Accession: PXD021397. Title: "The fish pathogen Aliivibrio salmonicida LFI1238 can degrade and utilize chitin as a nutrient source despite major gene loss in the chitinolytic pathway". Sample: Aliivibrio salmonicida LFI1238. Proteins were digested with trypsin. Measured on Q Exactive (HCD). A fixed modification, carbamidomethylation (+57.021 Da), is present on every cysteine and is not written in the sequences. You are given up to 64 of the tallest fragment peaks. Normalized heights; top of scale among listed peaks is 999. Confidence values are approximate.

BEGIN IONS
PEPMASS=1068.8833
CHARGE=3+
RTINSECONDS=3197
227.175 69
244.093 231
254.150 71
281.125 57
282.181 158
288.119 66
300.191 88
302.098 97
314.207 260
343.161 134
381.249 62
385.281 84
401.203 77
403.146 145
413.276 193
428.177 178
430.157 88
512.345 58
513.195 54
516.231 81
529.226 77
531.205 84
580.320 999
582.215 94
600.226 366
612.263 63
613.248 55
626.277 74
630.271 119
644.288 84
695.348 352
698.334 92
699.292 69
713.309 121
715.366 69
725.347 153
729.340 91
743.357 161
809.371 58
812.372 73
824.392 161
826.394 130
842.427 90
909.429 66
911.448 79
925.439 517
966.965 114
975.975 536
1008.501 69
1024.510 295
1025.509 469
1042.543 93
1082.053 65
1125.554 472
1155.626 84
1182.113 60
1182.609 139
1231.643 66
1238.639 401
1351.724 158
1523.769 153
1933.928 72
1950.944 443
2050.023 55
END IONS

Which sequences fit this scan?
LTGEDQVVSLIVPSNEGDILTVTEN[Deamidated]GYGKR
Probability correct: 0.99

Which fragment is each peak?
int(LI) = 227.18; int(DQ) = 244.09; b3-H2O = 254.15; int(VSL-H2O) = 282.18; int(TGE) = 288.12; int(VSL) = 300.19; int(GED) = 302.10; int(SLI) = 314.21; int(DQV) = 343.16; b4 = 401.20; int(TGED) = 403.15; int(VSLI) = 413.28; int(PSNE) = 428.18; int(GEDQ) = 430.16; b5 = 516.23; y5 = 580.32; int(PSNEGD) = 600.23; b6-H2O = 626.28; b6 = 644.29; y6 = 695.35; a7 = 715.37; b7-H2O = 725.35; b7 = 743.36; y7 = 824.39; b8 = 842.43; b9-H2O = 911.45; y8 = 925.44; y18-H2O 2+ = 966.97; y18 2+ = 975.98; y9 = 1024.51; y19 2+ = 1025.51; b10 = 1042.54; y20 2+ = 1082.05; y10 = 1125.55; b11 = 1155.63; y22 2+ = 1182.11; y22 2+ isotope = 1182.61; y23 2+ = 1231.64; y11 = 1238.64; y14 = 1523.77; y18-NH3 = 1933.93; y18 = 1950.94; y19 = 2050.02

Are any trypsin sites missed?
1; cleavage was missed after K29.

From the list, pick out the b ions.
b4, b5, b6, b7, b8, b10 and b11.

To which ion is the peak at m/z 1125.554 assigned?
m/z 1125.554 is identified as y10, representing the last 10 residues (TVTENGYGKR), charge 1+.